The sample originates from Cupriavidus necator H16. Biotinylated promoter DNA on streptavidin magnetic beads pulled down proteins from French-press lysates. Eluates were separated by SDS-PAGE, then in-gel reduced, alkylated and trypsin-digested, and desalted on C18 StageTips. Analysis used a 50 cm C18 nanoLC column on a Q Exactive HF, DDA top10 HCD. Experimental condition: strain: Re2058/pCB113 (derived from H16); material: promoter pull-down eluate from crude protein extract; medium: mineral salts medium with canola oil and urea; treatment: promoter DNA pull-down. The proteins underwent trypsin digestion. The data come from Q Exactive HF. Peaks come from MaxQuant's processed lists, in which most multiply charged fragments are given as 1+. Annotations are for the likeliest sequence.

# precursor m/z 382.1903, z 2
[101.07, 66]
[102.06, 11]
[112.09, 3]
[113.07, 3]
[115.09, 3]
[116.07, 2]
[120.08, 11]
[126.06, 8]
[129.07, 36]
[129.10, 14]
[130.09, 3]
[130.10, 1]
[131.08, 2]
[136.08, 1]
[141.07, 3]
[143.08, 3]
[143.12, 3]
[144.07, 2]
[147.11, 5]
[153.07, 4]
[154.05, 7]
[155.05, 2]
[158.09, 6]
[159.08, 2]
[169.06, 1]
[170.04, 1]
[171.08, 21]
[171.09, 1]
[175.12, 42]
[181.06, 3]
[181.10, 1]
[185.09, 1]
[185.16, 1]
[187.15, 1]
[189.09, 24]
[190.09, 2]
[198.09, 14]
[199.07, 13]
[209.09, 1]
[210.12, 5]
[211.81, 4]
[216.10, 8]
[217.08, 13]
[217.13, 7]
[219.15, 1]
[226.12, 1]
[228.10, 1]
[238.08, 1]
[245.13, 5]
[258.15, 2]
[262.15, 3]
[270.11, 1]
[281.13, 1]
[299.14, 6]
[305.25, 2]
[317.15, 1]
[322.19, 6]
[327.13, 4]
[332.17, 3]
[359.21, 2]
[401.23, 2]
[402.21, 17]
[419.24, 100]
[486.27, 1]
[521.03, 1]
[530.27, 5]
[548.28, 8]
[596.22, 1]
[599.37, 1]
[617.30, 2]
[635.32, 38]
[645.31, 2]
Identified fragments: 175.12 y1 +R | 322.19 y2 +F | 419.24 y3 +P | 548.28 y4 +E | 635.32 y5 +S | 129.07 b2 +GA | 216.10 b3 +S | 158.09 y1-NH3 | 401.23 y3-H2O | 402.21 y3-NH3 | 530.27 y4-H2O | 617.30 y5-H2O | 198.09 b3-H2O | 327.13 b4-H2O | 101.07 a2 | 131.08 internal AS-CO | 141.07 internal AS-H2O | 159.08 internal AS | 189.09 internal SE-CO | 199.07 internal SE-H2O | 217.08 internal SE | 217.13 internal PF-CO | 245.13 internal PF | 102.06 imm. E | 112.09 imm. R-NH3 | 120.08 imm. F
Assignment: GASEPFR - 0.99
Chemical formula: C33H50N10O11; Calculated monoisotopic mass: 762.3661 Da; Matched intensity: 76%; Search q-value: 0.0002; Protein's organism: Cupriavidus necator; Observed mass: 762.366 Da; Order not fixed by the main ion series: G1-A2